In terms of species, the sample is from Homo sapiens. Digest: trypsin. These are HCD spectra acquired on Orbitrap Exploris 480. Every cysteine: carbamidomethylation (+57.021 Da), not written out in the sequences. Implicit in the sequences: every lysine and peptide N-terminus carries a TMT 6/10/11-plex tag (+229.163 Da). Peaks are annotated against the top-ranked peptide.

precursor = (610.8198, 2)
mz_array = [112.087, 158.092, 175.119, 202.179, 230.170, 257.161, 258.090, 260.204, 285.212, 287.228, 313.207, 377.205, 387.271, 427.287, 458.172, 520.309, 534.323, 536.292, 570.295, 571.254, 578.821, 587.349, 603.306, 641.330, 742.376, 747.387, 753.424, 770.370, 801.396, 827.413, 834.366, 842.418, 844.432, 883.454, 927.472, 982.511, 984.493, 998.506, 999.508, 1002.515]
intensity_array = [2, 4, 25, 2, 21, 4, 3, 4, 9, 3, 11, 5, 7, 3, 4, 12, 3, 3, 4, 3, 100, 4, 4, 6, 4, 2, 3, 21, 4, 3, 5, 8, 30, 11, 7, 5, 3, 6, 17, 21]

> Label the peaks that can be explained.
175.12,y1+
387.27,y3+
587.35,y5+
747.39,y6+
844.43,y7+
377.21,b1+
834.37,b5+
158.09,y1-NH3+
257.16,y2-NH3+
827.41,y7-NH3+
641.33,b4-CH4SO+
770.37,b5-CH4SO+
883.45,b6-CH4SO+
578.82,precursor-CH4SO++
458.17,int PCAE
571.25,int PCAEL
112.09,immonium R-NH3
230.17,tag ion

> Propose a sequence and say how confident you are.
M(+15.99)PCAELVR, probability 99%